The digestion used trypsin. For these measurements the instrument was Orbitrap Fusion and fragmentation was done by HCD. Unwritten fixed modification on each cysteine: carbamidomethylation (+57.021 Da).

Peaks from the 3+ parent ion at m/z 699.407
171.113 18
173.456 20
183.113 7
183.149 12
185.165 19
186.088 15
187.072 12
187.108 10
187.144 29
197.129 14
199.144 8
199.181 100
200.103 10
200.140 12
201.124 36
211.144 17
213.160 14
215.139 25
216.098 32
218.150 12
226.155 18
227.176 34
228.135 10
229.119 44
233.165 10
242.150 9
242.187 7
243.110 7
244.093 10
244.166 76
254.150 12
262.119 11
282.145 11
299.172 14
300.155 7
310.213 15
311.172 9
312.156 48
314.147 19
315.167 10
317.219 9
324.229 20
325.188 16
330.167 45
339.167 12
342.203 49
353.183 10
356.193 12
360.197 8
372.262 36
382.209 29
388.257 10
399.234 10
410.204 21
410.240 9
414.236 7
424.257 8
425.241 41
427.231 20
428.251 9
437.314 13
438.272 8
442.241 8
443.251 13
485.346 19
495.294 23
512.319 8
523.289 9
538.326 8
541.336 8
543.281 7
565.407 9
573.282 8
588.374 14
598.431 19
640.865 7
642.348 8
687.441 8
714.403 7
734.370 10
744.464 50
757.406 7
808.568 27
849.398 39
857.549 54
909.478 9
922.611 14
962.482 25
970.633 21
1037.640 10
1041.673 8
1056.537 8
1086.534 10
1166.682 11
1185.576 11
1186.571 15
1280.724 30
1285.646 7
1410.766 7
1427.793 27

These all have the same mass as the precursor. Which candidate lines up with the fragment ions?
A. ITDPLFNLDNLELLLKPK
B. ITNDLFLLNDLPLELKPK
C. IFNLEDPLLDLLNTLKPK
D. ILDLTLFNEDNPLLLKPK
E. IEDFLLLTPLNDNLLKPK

Option D.

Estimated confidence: near certain
Annotated peaks: [(199.181, "a2"), (244.166, "y2"), (342.203, "b3"), (312.156, "int DLT-H2O"), (330.167, "int DLT"), (372.262, "y3"), (227.176, "b2"), (1280.724, "y11"), (808.568, "y7"), (1427.793, "y12"), (324.229, "int PLL"), (485.346, "y4"), (598.431, "y5"), (226.155, "y2-H2O"), (325.188, "int NPL"), (922.611, "y8"), (437.314, "int PLLL"), (443.251, "int LDLT"), (1166.682, "y10"), (1037.640, "y9"), (565.407, "int PLLLK"), (538.326, "b5-H2O"), (438.272, "int NPLL"), (1410.766, "y12-NH3"), (714.403, "y12²⁺"), (640.865, "y11²⁺")]
Another precursor seems to contribute: LGANAILGVSLAVAK (2+), giving b2 171.113, y2 218.150, b3 242.150, y3 317.219, b4 356.193, y4 388.257, b5 427.231, y6 588.374, y7 687.441, y8 744.464, y9 857.549, y10 970.633, y11 1041.673